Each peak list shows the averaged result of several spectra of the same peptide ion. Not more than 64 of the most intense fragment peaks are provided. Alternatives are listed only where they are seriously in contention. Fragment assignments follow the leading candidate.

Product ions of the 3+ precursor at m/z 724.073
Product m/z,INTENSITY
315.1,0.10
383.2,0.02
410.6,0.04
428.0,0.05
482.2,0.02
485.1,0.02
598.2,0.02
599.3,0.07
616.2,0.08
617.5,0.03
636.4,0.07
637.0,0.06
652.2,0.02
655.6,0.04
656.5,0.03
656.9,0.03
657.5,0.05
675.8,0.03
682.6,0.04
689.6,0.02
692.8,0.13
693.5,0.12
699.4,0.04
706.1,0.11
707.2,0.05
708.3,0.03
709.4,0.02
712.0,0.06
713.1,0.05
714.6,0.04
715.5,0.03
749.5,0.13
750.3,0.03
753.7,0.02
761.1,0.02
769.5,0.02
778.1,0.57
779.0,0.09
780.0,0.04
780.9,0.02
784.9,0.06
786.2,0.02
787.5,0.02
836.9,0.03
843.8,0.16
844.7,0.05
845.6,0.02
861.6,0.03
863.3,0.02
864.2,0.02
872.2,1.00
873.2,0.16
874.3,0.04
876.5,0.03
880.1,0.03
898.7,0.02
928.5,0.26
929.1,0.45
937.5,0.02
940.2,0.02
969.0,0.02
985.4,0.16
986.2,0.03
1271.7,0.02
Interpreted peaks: 315.1 b3, 598.2 b6-H2O, 599.3 b6-NH3, 616.2 b6, 636.4 y11^2, 692.8 y12^2, 693.5 b13^2, 749.5 y13^2, 778.1 y14^2, 786.2 b8, 843.8 y15^2, 872.2 y16^2, 928.5 y17^2, 985.4 y18^2, 1271.7 y11
ID: SNLIGMGILPLEFPQGVTRK
Certainty: 90%
Next best: none close
PTMs: none
Molecular formula: C98H164N26O27S
Calculated monoisotopic mass: 2169.1980 Da
From protein: Aconitate hydratase A (acnA, P25516)
Residues: 804-823
Taxon: Escherichia coli
Order not shown by the fragments: S1-N2, P10-F13, P14-K20

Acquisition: This sample is of Escherichia coli origin. Precursor fragmentation: CID. Fragment tolerance: 0.5 m/z.